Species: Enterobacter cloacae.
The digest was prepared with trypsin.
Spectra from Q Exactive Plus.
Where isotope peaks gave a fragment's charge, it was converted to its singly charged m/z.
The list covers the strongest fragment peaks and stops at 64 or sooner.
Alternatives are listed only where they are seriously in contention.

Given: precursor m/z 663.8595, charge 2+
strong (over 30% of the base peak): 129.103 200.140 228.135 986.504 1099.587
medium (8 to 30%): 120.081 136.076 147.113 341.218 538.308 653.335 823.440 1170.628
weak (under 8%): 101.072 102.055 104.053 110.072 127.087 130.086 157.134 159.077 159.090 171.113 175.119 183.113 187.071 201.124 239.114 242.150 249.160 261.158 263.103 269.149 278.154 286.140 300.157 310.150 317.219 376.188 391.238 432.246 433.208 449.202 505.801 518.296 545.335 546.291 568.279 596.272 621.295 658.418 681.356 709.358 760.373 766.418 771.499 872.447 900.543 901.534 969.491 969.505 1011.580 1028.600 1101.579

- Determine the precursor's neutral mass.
  Using (m/z − 1.00728) × 2, the mass is 1325.704 Da.

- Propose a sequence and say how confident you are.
  * (cam)-VALYGIDFLMK	good

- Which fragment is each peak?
  Imm-M at 104.053, Imm-F at 120.081, a1 at 129.103, y1-NH3 at 130.086, Imm-Y at 136.076, y1 at 147.113, internal-GI at 171.113, a2 at 200.140, b2 at 228.135, internal-DF at 263.103, y2 at 278.154, internal-GID at 286.140, b3 at 341.218, internal-IDF at 376.188, y3 at 391.238, internal-GIDF at 433.208, internal-YGID at 449.202, y4 at 538.308, y5 at 653.335, y6 at 766.418, y7 at 823.440, y8 at 986.504, y9 at 1099.587, y10 at 1170.628

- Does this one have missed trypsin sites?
  None.